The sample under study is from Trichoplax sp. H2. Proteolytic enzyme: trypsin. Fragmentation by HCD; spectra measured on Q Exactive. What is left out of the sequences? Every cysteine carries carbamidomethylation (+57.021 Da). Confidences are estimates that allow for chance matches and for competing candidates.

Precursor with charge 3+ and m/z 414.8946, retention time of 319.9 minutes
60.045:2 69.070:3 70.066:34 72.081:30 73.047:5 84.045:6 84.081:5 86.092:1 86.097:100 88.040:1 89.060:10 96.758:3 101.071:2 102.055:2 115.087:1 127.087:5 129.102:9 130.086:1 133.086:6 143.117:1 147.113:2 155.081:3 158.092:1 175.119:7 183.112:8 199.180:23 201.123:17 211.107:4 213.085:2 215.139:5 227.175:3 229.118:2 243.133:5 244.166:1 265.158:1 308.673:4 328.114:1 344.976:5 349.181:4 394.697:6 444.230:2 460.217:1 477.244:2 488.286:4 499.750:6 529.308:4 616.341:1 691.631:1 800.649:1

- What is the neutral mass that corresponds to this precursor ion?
  Neutral mass = 3 × (m/z − 1.00728) = 1241.662 Da.

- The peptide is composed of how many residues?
  11 amino acid residues.

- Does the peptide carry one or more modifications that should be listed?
  No reportable modification.

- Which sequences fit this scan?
  IIEVGDSPKER
How sure: high

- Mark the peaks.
  60.045 immonium S, 70.066 immonium P, 72.081 immonium V, 84.045 immonium E-H2O, 84.081 immonium K-NH3, 86.097 immonium L/I, 88.040 immonium D, 102.055 immonium E, 158.092 y1-NH3, 175.119 y1, 199.180 a2, 201.123 internal EV-CO, 211.107 internal EV-H2O, 215.139 internal IE-CO, 227.175 b2, 229.118 internal EV, 243.133 internal IE, 265.158 y4^2, 308.673 y5^2, 394.697 y7^2, 444.230 y8^2, 499.750 y9-H2O^2, 529.308 y4, 616.341 y5

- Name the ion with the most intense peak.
  Peak m/z 86.097 -> immonium L/I: the immonium ion of leucine or isoleucine.

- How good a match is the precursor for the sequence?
  The theoretical m/z is 414.8945, which gives an error of +0.3 ppm.